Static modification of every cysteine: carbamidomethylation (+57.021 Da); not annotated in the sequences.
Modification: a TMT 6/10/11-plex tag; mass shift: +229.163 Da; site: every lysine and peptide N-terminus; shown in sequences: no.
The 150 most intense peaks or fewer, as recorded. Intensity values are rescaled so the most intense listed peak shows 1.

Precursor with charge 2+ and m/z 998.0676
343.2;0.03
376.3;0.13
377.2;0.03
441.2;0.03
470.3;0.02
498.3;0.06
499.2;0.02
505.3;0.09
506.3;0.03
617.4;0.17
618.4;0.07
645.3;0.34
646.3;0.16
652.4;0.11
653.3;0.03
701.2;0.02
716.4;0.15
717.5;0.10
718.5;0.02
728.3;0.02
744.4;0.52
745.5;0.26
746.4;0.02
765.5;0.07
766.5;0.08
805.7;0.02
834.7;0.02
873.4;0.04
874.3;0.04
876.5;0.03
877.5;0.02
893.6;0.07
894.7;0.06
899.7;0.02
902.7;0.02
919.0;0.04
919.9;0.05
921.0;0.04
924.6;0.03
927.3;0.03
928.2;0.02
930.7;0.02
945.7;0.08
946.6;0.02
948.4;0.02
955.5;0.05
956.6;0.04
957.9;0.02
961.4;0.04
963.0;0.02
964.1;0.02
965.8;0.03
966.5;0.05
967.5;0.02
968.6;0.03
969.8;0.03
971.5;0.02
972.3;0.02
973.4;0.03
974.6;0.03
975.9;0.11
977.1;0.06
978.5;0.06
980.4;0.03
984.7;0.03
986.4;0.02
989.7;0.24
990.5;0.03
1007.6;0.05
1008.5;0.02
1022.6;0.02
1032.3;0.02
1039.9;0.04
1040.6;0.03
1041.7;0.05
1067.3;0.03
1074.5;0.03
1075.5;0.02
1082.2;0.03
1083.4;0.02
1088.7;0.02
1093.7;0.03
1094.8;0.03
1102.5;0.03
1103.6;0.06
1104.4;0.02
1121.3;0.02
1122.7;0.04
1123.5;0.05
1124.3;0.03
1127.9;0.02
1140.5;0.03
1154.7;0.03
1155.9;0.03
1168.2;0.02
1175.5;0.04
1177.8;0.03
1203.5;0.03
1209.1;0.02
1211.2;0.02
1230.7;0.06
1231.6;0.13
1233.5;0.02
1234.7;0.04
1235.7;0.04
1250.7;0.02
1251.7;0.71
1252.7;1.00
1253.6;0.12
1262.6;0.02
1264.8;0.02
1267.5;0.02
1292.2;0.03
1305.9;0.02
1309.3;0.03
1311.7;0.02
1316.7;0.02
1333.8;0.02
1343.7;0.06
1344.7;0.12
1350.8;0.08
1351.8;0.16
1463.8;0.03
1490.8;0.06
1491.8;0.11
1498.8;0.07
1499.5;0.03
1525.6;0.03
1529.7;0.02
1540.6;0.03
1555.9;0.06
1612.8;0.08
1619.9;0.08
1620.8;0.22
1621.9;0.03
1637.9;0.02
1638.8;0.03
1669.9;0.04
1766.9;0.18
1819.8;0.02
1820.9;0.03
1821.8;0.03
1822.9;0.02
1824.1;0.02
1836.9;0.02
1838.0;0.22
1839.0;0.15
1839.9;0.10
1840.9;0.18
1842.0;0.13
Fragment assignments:
- 376.3: y1
- 377.2: y1+i
- 441.2: b3
- 470.3: a4
- 498.3: b4
- 499.2: b4+i
- 505.3: y2
- 506.3: y2+i
- 617.4: a5
- 645.3: b5
- 646.3: b5+i
- 652.4: y3
- 653.3: y3+i
- 716.4: a6
- 744.4: b6
- 745.5: b6+i
- 765.5: y4
- 876.5: y5-NH3
- 877.5: y5-NH3+i
- 893.6: y5
- 955.5: b8
- 1022.6: y6-H2O
- 1040.6: y6
- 1102.5: b9
- 1230.7: b10
- 1234.7: y8-NH3
- 1251.7: y8
- 1343.7: b11
- 1350.8: y9
- 1490.8: b12
- 1619.9: b13
Likeliest peptide: PGGGFVPNFQLFEK, probability 99%
PTMs: only the fixed ones
Chemical formula: C90[13C]8H145N19[15N]2O23
Calculated mass: 1994.1031 Da
Bond coverage: 10 of 13
Precursor neutral mass: 1994.121 Da

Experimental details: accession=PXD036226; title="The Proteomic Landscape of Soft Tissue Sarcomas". The analysed material came from Homo sapiens. The digestion used trypsin. Which instrument and fragmentation? Orbitrap Fusion Lumos and CID. Fragment tolerance: 0.5 m/z.